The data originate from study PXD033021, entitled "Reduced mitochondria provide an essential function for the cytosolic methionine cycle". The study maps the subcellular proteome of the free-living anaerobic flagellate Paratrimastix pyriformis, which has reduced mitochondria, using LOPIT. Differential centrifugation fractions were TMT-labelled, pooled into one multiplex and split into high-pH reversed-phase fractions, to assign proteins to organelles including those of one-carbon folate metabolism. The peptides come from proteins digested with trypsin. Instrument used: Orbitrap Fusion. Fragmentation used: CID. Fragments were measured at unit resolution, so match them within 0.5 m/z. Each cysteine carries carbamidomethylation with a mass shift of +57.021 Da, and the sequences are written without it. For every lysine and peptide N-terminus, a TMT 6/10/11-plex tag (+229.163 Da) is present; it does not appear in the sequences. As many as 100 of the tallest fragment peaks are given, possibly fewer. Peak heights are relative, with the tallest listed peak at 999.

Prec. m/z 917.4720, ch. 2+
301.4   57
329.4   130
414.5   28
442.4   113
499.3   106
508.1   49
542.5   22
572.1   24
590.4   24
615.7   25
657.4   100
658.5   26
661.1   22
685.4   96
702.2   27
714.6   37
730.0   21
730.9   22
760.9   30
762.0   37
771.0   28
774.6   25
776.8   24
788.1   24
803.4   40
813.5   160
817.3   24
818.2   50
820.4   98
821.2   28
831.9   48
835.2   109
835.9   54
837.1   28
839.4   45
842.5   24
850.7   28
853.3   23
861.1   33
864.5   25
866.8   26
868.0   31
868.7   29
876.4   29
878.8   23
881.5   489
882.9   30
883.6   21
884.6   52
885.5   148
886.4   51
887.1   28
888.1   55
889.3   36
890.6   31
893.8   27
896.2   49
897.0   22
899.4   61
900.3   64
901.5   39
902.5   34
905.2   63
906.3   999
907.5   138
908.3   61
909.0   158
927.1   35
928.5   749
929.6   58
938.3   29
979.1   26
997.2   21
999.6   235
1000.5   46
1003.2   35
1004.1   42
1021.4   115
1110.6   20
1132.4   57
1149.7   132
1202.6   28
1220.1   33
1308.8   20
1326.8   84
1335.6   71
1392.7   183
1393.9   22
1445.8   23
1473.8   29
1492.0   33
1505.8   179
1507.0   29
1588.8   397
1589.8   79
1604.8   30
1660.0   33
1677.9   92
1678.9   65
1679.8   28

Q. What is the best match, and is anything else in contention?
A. {"VLGWQDAPTEFDAR": 0.99}

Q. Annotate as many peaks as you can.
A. y(8) 906.3; b(6) 928.5; b(12) 1588.8; b(7) 999.6; y(12) 1392.7; y(13) 1505.8; b(5) 813.5; y(8) isotope 907.5; y(10) 1149.7; b(1) 329.4; y(9) 1021.4; b(2) 442.4; y(7) 835.2; b(3) 499.3; a(4) 657.4; b(4) 685.4; b(10) 1326.8; b(12) isotope 1589.8; y(11) 1335.6; b(6) isotope 929.6; y(10)-NH3 1132.4; a(1) 301.4; y(4) 508.1; b(7) isotope 1000.5; b(13) 1660.0; b(11) 1473.8; y(13) isotope 1507.0; y(12) isotope 1393.9; b(10)-H2O 1308.8

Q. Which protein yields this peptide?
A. tRNA pseudouridylate synthase (PAPYR_3748, A0ABQ8ULG0), residues 276 to 289.